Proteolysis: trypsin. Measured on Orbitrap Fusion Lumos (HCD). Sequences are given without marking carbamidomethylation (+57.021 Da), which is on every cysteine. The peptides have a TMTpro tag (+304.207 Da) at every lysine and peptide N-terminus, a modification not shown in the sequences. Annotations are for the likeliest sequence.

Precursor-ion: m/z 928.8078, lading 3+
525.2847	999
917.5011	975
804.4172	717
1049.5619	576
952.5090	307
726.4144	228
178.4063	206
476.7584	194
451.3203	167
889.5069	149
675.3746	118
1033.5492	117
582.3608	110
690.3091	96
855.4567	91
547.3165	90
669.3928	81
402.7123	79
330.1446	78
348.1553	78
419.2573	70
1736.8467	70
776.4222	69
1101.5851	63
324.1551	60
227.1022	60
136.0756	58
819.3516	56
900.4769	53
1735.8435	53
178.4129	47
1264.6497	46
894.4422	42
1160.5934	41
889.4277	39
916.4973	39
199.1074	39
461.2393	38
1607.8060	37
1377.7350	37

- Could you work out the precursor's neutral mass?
  2783.402 Da, from (m/z − 1.00728) × 3.

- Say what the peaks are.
  451.3203,y1 +K
582.3608,y2 +M
669.3928,y3 +S
726.4144,y4 +G
855.4567,y5 +E
952.5090,y6 +P
476.7584,y6^2
1049.5619,y7 +P
525.2847,y7^2
419.2573,b1 +N
547.3165,b2 +Q
675.3746,b3 +Q
804.4172,b4 +E
917.5011,b5 +I
1101.5851,b7 +PS
1264.6497,b8 +Y
1377.7350,b9 +L
1735.8435,b12 +NDE
1160.5934,y8-H2O
900.4769,b5-NH3
776.4222,a4
889.5069,a5
199.1074,internal EP-CO
227.1022,internal EP
324.1551,internal EPP
330.1446,internal PSY-H2O
348.1553,internal PSY
461.2393,internal IPSY
690.3091,internal PSYLND
136.0756,imm. Y
1736.8467,b12 13C

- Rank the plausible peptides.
  1) NQQEIPSYLNDEPPEGSMK, probability 99%

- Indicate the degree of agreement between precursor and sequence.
  Error +3.0 ppm vs. calculated m/z 928.8050.

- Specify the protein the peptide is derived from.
  Transmembrane protein 263 (TMEM263, Q8WUH6), residues 7 to 25.

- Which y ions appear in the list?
  y1, y2, y3, y4, y5, y6 and y7.

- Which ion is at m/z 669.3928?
  Peak m/z 669.3928 -> y3: the last 3 residues (SMK), charge 1+.